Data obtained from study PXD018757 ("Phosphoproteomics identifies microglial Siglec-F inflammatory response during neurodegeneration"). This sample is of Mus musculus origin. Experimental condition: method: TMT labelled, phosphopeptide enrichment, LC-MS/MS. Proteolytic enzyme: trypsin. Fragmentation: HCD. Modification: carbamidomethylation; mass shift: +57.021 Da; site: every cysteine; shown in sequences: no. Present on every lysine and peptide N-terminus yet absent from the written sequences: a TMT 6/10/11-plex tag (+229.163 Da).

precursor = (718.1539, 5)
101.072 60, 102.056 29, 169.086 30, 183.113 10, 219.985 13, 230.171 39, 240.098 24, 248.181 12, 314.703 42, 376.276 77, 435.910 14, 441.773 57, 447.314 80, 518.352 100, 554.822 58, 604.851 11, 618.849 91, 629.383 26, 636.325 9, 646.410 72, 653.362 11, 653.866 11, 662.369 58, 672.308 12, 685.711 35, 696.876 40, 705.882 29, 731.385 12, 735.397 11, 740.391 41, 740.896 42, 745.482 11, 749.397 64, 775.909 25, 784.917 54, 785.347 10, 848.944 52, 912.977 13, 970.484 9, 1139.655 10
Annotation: 376.276 = y1; 447.314 = y2; 518.352 = y3; 646.410 = y4; 745.482 = y5; 441.773 = b6++; 554.822 = b8++; 618.849 = b9++; 662.369 = b10++; 705.882 = b11++; 749.397 = b12++; 784.917 = b13++; 848.944 = b14++; 912.977 = b15++; 629.383 = y4-NH3; 1139.655 = y9-H3PO4; 653.362 = b10-H2O++; 696.876 = b11-H2O++; 740.391 = b12-H2O++; 775.909 = b13-H2O++; 101.072 = imm. Q; 102.056 = imm. E; 230.171 = whole tag; 653.866 = b10-H2O++ isotope; 740.896 = b12-H2O++ isotope
Peptide: ARPSQLPEQSSSAQQNGSVS[Phospho]DIS[Phospho]PVQAAK selected as M+1
Assignment confidence: doubtful
Lower-ranked matches: ARPSQLPEQSSSAQQN[Deamidated]GS[Phospho]VS[Phospho]DISPVQAAK (doubtful); ARPSQLPEQSSSAQQNGS[Phospho]VSDIS[Phospho]PVQAAK selected as M+1 (doubtful); ARPSQLPEQSSSAQQNGS[Phospho]VS[Phospho]DISPVQAAK selected as M+1 (doubtful)
Source protein: Kinesin-like protein KIF2A (Kif2a, P28740)
Protein positions: 117-145
Species: Mus musculus
Neutral mass: 3585.733 Da (M+1 peak)